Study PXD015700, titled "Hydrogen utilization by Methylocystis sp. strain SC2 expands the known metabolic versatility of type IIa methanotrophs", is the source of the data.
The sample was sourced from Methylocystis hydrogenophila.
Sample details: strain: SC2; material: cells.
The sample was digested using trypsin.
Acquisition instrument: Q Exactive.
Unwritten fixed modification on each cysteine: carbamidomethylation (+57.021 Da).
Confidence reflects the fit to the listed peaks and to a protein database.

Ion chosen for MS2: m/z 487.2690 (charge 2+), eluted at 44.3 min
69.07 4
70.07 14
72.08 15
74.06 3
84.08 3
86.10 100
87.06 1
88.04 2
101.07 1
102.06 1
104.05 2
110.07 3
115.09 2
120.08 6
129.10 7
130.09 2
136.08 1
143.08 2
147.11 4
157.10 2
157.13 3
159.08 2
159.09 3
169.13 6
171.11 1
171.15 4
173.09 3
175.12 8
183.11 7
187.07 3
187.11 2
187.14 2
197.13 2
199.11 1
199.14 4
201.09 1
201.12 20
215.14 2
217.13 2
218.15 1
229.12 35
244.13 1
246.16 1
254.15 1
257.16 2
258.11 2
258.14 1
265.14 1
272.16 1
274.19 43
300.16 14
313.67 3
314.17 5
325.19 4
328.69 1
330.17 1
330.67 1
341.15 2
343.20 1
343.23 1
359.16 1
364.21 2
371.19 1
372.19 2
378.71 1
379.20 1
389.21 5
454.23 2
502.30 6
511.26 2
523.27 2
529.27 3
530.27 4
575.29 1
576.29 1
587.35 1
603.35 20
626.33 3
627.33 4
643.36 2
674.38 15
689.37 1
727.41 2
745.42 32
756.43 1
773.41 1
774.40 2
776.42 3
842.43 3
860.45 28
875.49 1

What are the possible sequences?
IDAATIDVR (almost certain)

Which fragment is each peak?
72.08 is Imm-V, 74.06 is Imm-T, 86.10 is Imm-L/I, 88.04 is Imm-D, 115.09 is int AA-CO, 143.08 is int AA, 159.08 is int DA-CO, 173.09 is int AT, 175.12 is y1+, 187.07 is int DA, 187.14 is int TI-CO, 197.13 is int TI-H2O, 201.12 is a2+, 215.14 is int TI, 229.12 is b2+, 244.13 is int AAT, 257.16 is y2-NH3+, 258.11 is int DAA, 272.16 is a3+, 274.19 is y2+, 300.16 is b3+, 328.69 is y6-H2O++, 330.17 is int TID, 343.20 is a4+, 359.16 is int DAAT, 364.21 is y7-H2O++, 371.19 is b4+, 372.19 is y3-NH3+, 389.21 is y3+, 454.23 is b5-H2O+, 502.30 is y4+, 603.35 is y5+, 674.38 is y6+, 727.41 is y7-H2O+, 745.42 is y7+, 842.43 is y8-H2O+, 860.45 is y8+

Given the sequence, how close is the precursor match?
Calculation gives m/z 487.2693, hence an error of -0.6 ppm.